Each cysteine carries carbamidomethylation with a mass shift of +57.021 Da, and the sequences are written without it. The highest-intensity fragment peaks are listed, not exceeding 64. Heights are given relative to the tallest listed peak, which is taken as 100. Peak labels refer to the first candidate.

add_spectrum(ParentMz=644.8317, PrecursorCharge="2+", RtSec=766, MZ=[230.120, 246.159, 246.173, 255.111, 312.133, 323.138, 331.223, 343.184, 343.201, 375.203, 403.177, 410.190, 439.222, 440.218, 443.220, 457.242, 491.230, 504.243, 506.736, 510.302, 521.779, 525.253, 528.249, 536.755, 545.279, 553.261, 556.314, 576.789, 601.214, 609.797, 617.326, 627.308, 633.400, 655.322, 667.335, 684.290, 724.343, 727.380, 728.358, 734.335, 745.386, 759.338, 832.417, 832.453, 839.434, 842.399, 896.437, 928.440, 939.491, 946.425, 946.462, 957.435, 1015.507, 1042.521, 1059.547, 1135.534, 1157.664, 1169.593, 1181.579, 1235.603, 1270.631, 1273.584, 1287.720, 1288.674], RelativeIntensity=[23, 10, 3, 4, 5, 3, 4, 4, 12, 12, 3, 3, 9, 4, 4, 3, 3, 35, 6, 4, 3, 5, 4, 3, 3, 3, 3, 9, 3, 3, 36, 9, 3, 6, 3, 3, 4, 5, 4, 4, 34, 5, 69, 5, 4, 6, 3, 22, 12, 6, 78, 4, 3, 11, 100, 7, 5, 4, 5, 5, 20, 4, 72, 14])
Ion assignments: 246.16 y2, 375.20 y3, 504.24 y4, 617.33 y5, 745.39 y6, 832.42 y7, 946.46 y8, 1059.55 y9, 343.20 b3, 457.24 b4, 727.38 y6-H2O, 728.36 y6-NH3, 1042.52 y9-NH3, 1169.59 y10-H2O, 440.22 b4-NH3
Suggested sequence: TQLNSQLEEAR (99%)
Monoisotopic mass: 1287.6419 Da; Share of listed intensity explained: 54%; Precursor neutral mass: 1287.649 Da

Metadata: The enzyme used for digestion was trypsin. Mass spectrometer used: timsTOF Pro.